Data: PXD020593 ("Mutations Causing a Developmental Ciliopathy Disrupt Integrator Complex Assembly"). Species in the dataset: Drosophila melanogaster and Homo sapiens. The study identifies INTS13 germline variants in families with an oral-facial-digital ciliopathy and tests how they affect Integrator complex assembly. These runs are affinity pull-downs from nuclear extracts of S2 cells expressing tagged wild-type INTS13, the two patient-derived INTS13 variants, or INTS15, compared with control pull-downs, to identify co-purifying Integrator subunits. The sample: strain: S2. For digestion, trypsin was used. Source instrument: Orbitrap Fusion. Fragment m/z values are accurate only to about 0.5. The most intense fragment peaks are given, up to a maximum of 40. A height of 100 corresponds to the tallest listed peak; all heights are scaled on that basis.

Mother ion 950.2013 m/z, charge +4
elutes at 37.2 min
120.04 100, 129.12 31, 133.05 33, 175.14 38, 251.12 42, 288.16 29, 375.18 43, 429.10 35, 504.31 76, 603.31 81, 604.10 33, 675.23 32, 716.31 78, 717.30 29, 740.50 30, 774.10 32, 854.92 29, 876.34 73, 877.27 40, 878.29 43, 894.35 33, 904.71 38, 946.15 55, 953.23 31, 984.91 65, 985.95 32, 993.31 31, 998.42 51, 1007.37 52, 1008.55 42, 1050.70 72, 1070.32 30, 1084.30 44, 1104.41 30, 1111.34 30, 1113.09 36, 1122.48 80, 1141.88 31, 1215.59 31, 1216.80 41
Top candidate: DYSQLLEHLNLVKGDQDMQSDFVDMC(+57.02)IVESLR
Match probability: 0.90
Modified residues: carbamidomethylation on C26
Elemental formula: C162H257N43O56S3
Monoisotopic mass: 3796.7746 Da
Precursor error: +0.4 ppm
Share of listed intensity explained: 56%
From protein: Integrator complex subunit 6 (IntS6, Q9W485)
Precursor neutral mass: 3796.776 Da
Residues the ladder does not order: D1-D17, Q19-D21, F22-V23
Ions assigned:
120.04,F immonium
175.14,y1
251.12,a2
288.16,y2
375.18,y3
504.31,y4
603.31,y5
716.31,y6
717.30,y6 iso1
854.92,b15-18^2 or b15-17^2
876.34,y7
877.27,y7 iso1
984.91,b17^2
1007.37,y8
1008.55,y8 iso1
1050.70,b18^2
1122.48,y9
1215.59,b21^2